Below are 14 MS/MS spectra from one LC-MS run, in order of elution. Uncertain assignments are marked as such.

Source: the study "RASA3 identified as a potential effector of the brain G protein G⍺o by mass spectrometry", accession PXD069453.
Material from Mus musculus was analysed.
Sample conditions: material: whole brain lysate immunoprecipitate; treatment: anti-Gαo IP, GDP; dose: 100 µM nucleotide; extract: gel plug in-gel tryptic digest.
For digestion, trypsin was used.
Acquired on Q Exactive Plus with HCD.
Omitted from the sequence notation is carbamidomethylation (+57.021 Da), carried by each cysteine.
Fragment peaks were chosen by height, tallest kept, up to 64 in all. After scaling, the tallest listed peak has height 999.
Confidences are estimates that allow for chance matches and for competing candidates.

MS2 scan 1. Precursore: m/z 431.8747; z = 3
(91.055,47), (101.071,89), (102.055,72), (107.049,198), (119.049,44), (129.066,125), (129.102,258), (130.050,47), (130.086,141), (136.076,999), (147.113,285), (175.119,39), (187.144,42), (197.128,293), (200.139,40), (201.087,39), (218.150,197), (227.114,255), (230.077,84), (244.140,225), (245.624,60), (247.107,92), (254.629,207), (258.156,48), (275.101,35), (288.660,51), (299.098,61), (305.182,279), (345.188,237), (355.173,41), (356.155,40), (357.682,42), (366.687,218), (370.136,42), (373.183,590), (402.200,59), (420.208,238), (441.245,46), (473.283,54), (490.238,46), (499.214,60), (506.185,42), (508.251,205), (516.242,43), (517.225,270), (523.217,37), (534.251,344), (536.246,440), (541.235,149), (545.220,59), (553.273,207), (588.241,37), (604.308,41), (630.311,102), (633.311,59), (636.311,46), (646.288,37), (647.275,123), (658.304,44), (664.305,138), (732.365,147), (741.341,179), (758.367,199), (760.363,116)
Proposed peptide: SREYQLN[-17.0265]DSAK (0.35); or SREYQ[-17.0265]LNDSAK (0.20)
Localization is not certain.
Measured neutral mass: 1292.602 Da
Matched peaks for the first candidate: 101.071 is immonium Q | 102.055 is immonium E | 129.102 is y1-H2O | 130.086 is y1-NH3 | 136.076 is immonium Y | 147.113 is y1 | 200.139 is y2-H2O | 218.150 is y2 | 227.114 is b2-NH3 | 244.140 is b2 | 305.182 is y3 | 345.188 is a3 | 355.173 is b3-H2O | 356.155 is b3-NH3 | 373.183 is b3 | 402.200 is y4-H2O | 420.208 is y4 | 499.214 is y5-H2O | 508.251 is a4 | 517.225 is y5 | 536.246 is b4 | 630.311 is y6 | 636.311 is a5 | 646.288 is b5-H2O | 647.275 is b5-NH3 | 664.305 is b5 | 741.341 is y7-NH3 | 758.367 is y7 | 760.363 is b6-NH3

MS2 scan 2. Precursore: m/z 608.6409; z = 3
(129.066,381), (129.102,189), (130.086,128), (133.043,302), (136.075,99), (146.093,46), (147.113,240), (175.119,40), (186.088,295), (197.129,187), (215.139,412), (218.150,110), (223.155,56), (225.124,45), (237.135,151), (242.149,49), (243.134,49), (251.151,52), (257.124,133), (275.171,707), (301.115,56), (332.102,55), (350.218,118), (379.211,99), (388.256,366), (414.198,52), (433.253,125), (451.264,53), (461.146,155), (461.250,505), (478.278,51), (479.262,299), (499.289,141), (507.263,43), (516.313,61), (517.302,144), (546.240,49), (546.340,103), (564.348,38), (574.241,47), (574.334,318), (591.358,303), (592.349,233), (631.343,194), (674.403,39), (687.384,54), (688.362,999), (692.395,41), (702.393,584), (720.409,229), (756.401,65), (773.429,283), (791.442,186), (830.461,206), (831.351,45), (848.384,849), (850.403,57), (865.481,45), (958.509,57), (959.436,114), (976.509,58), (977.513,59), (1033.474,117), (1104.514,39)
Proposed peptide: EIVHIQAGQCGN[+0.9840]QIGAK (0.65); or EIVHIQAGQCGNQ[+0.9840]IGAK (0.15); or EIVHLQAGQCGNQ[+0.9840]IGAK (0.15)
Measured neutral mass: 1822.901 Da
Matched peaks for the first candidate: 129.066 is AG internal | 129.102 is y1-H2O | 130.086 is y1-NH3 | 133.043 is immonium C(cam) | 147.113 is y1 | 186.088 is GQ internal | 215.139 is a2 | 218.150 is y2 | 223.155 is HI-CO internal | 225.124 is b2-H2O | 237.135 is VH internal | 242.149 is IQ internal | 243.134 is b2 | 251.151 is HI internal | 257.124 is QAG internal | 275.171 is y3 | 301.115 is GN[+0.9840]Q internal | 350.218 is IVH internal | 379.211 is HIQ internal | 388.256 is y4 | 414.198 is GN[+0.9840]QI internal | 451.264 is a4 | 461.146 is QCGN[+0.9840] internal | 461.250 is b4-H2O | 478.278 is VHIQ internal | 479.262 is b4 | 499.289 is y5-NH3 | 516.313 is y5 | 564.348 is a5 | 574.334 is b5-H2O | 592.349 is b5 | 631.343 is y6 | 688.362 is y7 | 702.393 is b6-H2O | 720.409 is b6 | 773.429 is b7-H2O | 791.442 is b7 | 830.461 is b8-H2O | 848.384 is y8 | 958.509 is b9-H2O | 959.436 is y9-NH3 | 1033.474 is y10 | 1104.514 is y11

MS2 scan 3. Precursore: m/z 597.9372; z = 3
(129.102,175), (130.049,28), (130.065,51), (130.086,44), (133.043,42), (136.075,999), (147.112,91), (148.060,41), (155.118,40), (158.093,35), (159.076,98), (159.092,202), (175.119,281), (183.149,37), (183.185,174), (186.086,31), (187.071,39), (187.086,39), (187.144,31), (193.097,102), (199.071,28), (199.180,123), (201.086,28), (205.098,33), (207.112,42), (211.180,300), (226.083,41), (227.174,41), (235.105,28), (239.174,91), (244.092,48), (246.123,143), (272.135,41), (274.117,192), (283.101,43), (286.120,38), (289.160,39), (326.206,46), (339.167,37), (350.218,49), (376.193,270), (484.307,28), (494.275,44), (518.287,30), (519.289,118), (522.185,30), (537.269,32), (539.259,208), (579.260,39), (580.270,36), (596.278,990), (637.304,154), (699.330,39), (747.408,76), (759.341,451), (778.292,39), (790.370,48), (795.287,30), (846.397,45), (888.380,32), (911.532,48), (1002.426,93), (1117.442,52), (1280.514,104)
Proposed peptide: [+42.0106]-LVAWYDNEYGYSNR (0.80)
Measured neutral mass: 1790.790 Da
Matched peaks: 136.075 is immonium Y | 158.093 is y1-NH3 | 159.092 is immonium W | 175.119 is y1 | 226.083 is NE-H2O internal | 227.174 is a2 | 244.092 is NE internal | 272.135 is y2-NH3 | 289.160 is y2 | 326.206 is b3 | 376.193 is y3 | 494.275 is b4-H2O | 522.185 is YDNE internal | 539.259 is y4 | 596.278 is y5 | 759.341 is y6 | 790.370 is b6 | 888.380 is y7 | 1002.426 is y8 | 1117.442 is y9 | 1280.514 is y10

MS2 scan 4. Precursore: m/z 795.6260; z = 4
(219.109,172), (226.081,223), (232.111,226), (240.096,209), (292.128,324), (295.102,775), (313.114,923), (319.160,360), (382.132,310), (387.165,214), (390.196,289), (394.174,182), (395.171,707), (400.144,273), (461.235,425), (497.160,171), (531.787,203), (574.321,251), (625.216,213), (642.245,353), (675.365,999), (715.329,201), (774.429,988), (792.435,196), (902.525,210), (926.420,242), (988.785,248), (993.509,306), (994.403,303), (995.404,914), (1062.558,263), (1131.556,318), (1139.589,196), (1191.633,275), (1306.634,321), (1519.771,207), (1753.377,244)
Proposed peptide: ESNSNQCVYAAHNSVVIDECKVTLAAN[+0.9840]GK (0.85)
Calculated monoisotopic mass: 3178.4659 Da; Intensity explained: 44%; Protein: Excitatory amino acid transporter 2 (Slc1a2, P43006); Taxon: Mus musculus; Measured neutral mass: 3178.475 Da; Residues whose order the peaks leave open: E1-I17, D18-E19, N27-K29
Matched peaks: 313.114 is b3-H2O | 319.160 is y3 | 390.196 is y4 | 400.144 is b4-H2O | 461.235 is y5 | 531.787 is y10(2+) | 574.321 is y6 | 642.245 is b6-H2O | 675.365 is y7 | 774.429 is y8 | 902.525 is y9 | 1062.558 is y10 | 1306.634 is y12

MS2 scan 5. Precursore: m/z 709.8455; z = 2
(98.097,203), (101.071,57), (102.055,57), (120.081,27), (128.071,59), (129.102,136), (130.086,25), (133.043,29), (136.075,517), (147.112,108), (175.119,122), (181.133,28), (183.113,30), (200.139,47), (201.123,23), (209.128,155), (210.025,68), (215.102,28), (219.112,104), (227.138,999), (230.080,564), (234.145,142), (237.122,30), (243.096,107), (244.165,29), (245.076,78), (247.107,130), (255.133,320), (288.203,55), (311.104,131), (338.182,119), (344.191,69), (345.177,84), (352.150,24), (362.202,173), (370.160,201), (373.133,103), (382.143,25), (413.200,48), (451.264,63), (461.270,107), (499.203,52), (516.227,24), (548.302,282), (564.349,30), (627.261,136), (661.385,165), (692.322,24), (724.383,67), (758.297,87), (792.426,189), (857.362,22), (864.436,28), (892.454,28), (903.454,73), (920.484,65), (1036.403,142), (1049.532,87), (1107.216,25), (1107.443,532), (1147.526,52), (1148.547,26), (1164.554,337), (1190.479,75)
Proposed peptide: [+26.0157]-EVDEQMLSVQSK (0.90)
Calculated monoisotopic mass: 1417.6759 Da; Intensity explained: 55%; Protein: Tubulin beta-4A chain (Tubb4a, Q9D6F9); Taxon: Mus musculus; Measured neutral mass: 1417.676 Da; Residues whose order the peaks leave open: E1-V2
Matched peaks: 101.071 is immonium Q | 102.055 is immonium E | 128.071 is a1 | 129.102 is y1-H2O | 130.086 is y1-NH3 | 147.112 is y1 | 183.113 is LS-H2O internal | 201.123 is LS internal | 215.102 is VD internal | 227.138 is a2 | 234.145 is y2 | 237.122 is b2-H2O | 245.076 is DE internal | 255.133 is b2 | 344.191 is y3-H2O | 345.177 is y3-NH3 | 352.150 is b3-H2O | 362.202 is y3 | 370.160 is b3 | 373.133 is DEQ internal | 461.270 is y4 | 499.203 is b4 | 548.302 is y5 | 627.261 is b5 | 661.385 is y6 | 758.297 is b6 | 792.426 is y7 | 903.454 is y8-NH3 | 920.484 is y8 | 1049.532 is y9 | 1147.526 is y10-NH3 | 1164.554 is y10

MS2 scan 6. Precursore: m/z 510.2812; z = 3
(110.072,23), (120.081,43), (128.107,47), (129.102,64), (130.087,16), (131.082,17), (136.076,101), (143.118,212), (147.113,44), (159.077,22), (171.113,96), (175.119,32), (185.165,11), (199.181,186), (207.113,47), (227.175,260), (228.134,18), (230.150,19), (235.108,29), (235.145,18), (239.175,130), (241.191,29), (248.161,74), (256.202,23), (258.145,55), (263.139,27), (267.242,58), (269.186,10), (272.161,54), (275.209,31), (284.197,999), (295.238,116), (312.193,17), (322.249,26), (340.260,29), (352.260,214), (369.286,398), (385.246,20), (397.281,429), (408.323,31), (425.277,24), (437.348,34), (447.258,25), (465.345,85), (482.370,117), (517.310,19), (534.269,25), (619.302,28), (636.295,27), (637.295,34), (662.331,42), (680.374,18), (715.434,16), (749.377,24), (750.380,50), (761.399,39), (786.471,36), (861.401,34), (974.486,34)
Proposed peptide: GISALLLNQGN[+0.9840]GDKK (0.80)
Measured neutral mass: 1527.822 Da
Matched peaks: 129.102 is y1-H2O | 130.087 is y1-NH3 | 143.118 is a2 | 147.113 is y1 | 171.113 is b2 | 230.150 is a3 | 258.145 is b3 | 275.209 is y2 | 447.258 is y4 | 619.302 is y6 | 861.401 is y8 | 974.486 is y9

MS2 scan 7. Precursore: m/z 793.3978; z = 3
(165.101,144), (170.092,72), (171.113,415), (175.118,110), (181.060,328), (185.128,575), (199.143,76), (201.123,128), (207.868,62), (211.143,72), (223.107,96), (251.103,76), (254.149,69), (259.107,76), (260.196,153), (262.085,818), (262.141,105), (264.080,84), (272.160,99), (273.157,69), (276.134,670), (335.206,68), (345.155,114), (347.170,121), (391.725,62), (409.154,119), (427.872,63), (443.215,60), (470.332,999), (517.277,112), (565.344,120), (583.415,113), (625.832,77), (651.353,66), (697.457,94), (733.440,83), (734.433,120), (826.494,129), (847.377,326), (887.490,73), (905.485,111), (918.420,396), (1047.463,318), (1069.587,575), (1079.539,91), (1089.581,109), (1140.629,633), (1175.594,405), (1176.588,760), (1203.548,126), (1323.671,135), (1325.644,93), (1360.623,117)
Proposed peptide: LASYLDKVQALEEANNDLEN[+0.9840]K (0.70); or LASYLDKVQALEEANN[+0.9840]DLENK (0.10); or LASYLDKVQALEEAN[+0.9840]NDLENK (0.10)
Localization is not certain.
Protein: Keratin, type I cytoskeletal 9 (KRT9, P35527); Taxon: Homo sapiens; Measured neutral mass: 2377.172 Da
Matched peaks for the first candidate: 185.128 is b2 | 254.149 is b3-H2O | 262.141 is y2 | 272.160 is b3 | 847.377 is y7 | 918.420 is y8 | 1047.463 is y9 | 1089.581 is b10 | 1360.623 is y12

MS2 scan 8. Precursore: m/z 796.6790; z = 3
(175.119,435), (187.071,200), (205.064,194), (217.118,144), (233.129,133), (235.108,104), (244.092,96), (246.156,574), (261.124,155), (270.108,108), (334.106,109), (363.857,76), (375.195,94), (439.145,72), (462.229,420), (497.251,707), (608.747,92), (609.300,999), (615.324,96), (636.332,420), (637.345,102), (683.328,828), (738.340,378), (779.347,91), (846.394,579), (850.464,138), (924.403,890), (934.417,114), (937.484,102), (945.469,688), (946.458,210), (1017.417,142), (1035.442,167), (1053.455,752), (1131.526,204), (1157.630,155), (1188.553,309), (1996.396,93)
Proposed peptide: [+42.0106]-AFVHWYVGEGM[+15.9949]EEGEFSEAR (0.90)
Calculated monoisotopic mass: 2387.0165 Da; Intensity explained: 81%; Measured neutral mass: 2387.015 Da; Residues whose order the peaks leave open: A1-F2, V3-H4, G8-E9, E13-G14
Matched peaks: 175.119 is y1 | 187.071 is GE internal | 205.064 is GM[+15.9949] internal | 233.129 is a2 | 235.108 is FS internal | 244.092 is GEG internal | 246.156 is y2 | 261.124 is b2 | 334.106 is EGM[+15.9949] internal | 375.195 is y3 | 462.229 is y4 | 497.251 is b4 | 609.300 is y5 | 683.328 is b5 | 738.340 is y6 | 846.394 is b6 | 924.403 is y8 | 945.469 is b7 | 1035.442 is y9-H2O | 1053.455 is y9 | 1131.526 is b9 | 1188.553 is b10

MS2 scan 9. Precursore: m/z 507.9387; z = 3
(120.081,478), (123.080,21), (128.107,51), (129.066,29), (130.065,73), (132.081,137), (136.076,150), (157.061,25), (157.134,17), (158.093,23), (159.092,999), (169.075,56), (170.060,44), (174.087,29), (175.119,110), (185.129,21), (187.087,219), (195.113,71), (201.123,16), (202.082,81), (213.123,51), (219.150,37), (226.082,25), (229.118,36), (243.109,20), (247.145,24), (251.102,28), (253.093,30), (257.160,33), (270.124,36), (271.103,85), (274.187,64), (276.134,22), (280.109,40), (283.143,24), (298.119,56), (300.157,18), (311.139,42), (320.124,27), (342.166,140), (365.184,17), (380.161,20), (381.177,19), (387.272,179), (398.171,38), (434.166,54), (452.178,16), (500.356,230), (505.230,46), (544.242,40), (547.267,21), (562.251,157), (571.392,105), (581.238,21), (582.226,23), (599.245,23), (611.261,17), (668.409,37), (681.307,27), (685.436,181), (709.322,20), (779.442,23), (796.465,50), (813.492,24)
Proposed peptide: [+42.0106]-LGEYGFQNAILVR (0.45); or [+42.0106]-LGEYGFQNALIVR (0.45)
Mass alone cannot separate the I and L versions.
Measured neutral mass: 1520.794 Da
Matched peaks for the first candidate: 120.081 is immonium F | 128.107 is a1 | 136.076 is immonium Y | 158.093 is y1-NH3 | 175.119 is y1 | 185.129 is a2 | 195.113 is b2-H2O | 213.123 is b2 | 243.109 is QN internal | 257.160 is y2-NH3 | 274.187 is y2 | 276.134 is FQ internal | 342.166 is b3 | 387.272 is y3 | 500.356 is y4 | 505.230 is b4 | 544.242 is b5-H2O | 562.251 is b5 | 571.392 is y5 | 668.409 is y6-NH3 | 685.436 is y6 | 709.322 is b6 | 796.465 is y7-NH3 | 813.492 is y7

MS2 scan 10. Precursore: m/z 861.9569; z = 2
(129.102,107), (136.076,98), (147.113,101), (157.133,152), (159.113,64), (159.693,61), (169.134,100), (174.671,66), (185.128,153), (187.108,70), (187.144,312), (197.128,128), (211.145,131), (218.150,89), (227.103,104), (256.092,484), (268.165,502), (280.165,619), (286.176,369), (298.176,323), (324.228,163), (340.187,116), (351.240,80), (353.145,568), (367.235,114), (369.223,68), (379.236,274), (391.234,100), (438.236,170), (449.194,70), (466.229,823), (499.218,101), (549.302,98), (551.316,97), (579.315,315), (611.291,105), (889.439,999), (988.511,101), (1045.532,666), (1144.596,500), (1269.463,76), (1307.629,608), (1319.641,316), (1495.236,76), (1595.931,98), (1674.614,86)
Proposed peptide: [+26.0157]-NDPLLVGVPASENPFK (0.90)
Calculated monoisotopic mass: 1721.8988 Da; Intensity explained: 57%; Protein: Guanine nucleotide-binding protein G(I)/G(S)/G(O) subunit gamma-7 (Gng7, Q61016); Taxon: Mus musculus; Measured neutral mass: 1721.899 Da; Residues whose order the peaks leave open: N1-D2, P9-N13, P14-F15
Matched peaks: 129.102 is y1-H2O | 147.113 is y1 | 169.134 is VP-CO internal | 197.128 is VP internal | 211.145 is PL internal | 256.092 is b2 | 268.165 is VPA internal | 324.228 is PLL internal | 353.145 is b3 | 391.234 is y3 | 438.236 is a4 | 466.229 is b4 | 499.218 is PASEN internal | 551.316 is a5 | 579.315 is b5 | 889.439 is y8 | 988.511 is y9 | 1045.532 is y10 | 1144.596 is y11

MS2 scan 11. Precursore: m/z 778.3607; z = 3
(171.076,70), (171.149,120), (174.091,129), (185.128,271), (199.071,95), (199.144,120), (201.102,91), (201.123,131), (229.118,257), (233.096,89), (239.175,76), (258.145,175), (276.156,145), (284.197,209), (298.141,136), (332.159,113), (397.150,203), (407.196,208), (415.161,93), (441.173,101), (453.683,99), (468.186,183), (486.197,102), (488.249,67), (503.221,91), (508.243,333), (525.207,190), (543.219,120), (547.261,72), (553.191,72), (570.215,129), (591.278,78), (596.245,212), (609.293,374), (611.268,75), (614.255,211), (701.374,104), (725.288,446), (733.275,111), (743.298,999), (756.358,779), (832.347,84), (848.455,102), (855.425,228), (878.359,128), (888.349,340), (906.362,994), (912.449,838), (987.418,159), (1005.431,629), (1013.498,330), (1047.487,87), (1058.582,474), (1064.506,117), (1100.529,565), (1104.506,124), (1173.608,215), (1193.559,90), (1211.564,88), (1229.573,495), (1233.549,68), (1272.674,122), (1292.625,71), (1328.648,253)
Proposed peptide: [+42.0106]-WGEAGAEYVVESTGVFTTMEK (0.75)
Measured neutral mass: 2332.060 Da
Matched peaks: 171.149 is VV-CO internal | 199.144 is VV internal | 201.102 is a1 | 201.123 is VE-CO internal | 229.118 is VE internal | 233.096 is TM internal | 258.145 is y2-H2O | 276.156 is y2 | 397.150 is b3-H2O | 407.196 is y3 | 415.161 is b3 | 468.186 is b4-H2O | 486.197 is b4 | 508.243 is y4 | 525.207 is b5-H2O | 543.219 is b5 | 591.278 is y5-H2O | 596.245 is b6-H2O | 609.293 is y5 | 614.255 is b6 | 725.288 is b7-H2O | 743.298 is b7 | 756.358 is y6 | 855.425 is y7 | 888.349 is b8-H2O | 906.362 is b8 | 912.449 is y8 | 987.418 is b9-H2O | 1005.431 is b9 | 1013.498 is y9 | 1100.529 is y10 | 1104.506 is b10 | 1211.564 is y11-H2O | 1229.573 is y11 | 1233.549 is b11 | 1328.648 is y12

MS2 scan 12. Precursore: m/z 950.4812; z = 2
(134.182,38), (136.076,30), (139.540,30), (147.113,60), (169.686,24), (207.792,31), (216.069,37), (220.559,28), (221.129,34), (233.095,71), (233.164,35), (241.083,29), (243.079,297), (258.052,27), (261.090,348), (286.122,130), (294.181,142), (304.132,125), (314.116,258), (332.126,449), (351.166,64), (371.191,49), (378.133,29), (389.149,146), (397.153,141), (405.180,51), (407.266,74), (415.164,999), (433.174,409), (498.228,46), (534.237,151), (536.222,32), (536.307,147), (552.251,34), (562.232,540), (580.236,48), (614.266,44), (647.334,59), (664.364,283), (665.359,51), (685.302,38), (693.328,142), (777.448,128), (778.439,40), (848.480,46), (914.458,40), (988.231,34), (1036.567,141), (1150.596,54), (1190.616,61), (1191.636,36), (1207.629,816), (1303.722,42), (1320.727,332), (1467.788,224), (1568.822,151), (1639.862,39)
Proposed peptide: [+26.0157]-M[+15.9949]SATFIGNSTAIQELFK (0.90)
Calculated monoisotopic mass: 1898.9448 Da; Intensity explained: 82%; Measured neutral mass: 1898.948 Da; Residues whose order the peaks leave open: M1-S2, S9-T10
Matched peaks: 147.113 is y1 | 233.095 is a2 | 243.079 is b2-H2O | 261.090 is b2 | 294.181 is y2 | 304.132 is a3 | 314.116 is b3-H2O | 332.126 is b3 | 371.191 is IQE internal | 405.180 is a4 | 407.266 is y3 | 415.164 is b4-H2O | 433.174 is b4 | 536.307 is y4 | 552.251 is a5 | 562.232 is b5-H2O | 580.236 is b5 | 647.334 is y5-NH3 | 664.364 is y5 | 693.328 is b6 | 777.448 is y6 | 848.480 is y7 | 1036.567 is y9 | 1150.596 is y10 | 1190.616 is y11-NH3 | 1207.629 is y11 | 1320.727 is y12 | 1467.788 is y13 | 1568.822 is y14 | 1639.862 is y15

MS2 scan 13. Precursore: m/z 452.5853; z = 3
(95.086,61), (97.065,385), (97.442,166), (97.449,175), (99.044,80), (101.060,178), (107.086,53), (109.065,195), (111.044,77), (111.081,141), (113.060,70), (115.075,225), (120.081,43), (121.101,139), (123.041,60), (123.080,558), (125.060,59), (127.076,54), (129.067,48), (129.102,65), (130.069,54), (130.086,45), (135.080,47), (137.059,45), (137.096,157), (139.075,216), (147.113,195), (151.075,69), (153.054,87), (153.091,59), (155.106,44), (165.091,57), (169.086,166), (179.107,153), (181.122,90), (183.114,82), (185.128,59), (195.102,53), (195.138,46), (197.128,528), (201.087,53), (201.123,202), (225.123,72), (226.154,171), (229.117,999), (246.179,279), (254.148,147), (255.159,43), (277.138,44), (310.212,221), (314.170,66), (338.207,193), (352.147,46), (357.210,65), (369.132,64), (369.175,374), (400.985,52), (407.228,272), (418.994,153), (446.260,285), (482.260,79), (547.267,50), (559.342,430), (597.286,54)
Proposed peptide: [+26.0157]-NLDLDSIIAEVK (0.85)
Calculated monoisotopic mass: 1354.7344 Da; Intensity explained: 24%; Measured neutral mass: 1354.734 Da; Residues whose order the peaks leave open: N1-L2, S6-I7, A9-E10
Matched peaks: 129.102 is y1-H2O | 130.086 is y1-NH3 | 147.113 is y1 | 226.154 is a2 | 246.179 is y2 | 254.148 is b2 | 314.170 is IAE internal | 352.147 is b3-NH3 | 357.210 is y3-H2O | 369.175 is b3 | 446.260 is y4 | 482.260 is b4 | 559.342 is y5 | 597.286 is b5

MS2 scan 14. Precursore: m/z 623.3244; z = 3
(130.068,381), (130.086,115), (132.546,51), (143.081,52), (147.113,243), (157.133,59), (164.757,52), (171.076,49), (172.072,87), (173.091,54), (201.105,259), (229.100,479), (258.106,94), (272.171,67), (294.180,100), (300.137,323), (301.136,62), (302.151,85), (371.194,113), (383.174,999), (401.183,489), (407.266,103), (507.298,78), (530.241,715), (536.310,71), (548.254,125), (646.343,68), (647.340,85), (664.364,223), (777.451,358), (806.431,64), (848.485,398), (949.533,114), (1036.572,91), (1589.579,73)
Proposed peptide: [+26.0157]-MAATFIGNSTAIQELFK (0.90)
Calculated monoisotopic mass: 1866.9550 Da; Intensity explained: 90%; Protein: Tubulin beta-4A chain (Tubb4a, Q9D6F9); Taxon: Mus musculus; Measured neutral mass: 1866.951 Da; Residues whose order the peaks leave open: M1-A2, I6-N8
Matched peaks: 130.068 is a1 | 130.086 is y1-NH3 | 143.081 is AA internal | 147.113 is y1 | 172.072 is GN internal | 173.091 is AT internal | 201.105 is a2 | 229.100 is b2 | 258.106 is QE internal | 294.180 is y2 | 300.137 is b3 | 371.194 is IQE internal | 383.174 is b4-H2O | 401.183 is b4 | 407.266 is y3 | 530.241 is b5-H2O | 536.310 is y4 | 548.254 is b5 | 647.340 is y5-NH3 | 664.364 is y5 | 777.451 is y6 | 848.485 is y7 | 949.533 is y8 | 1036.572 is y9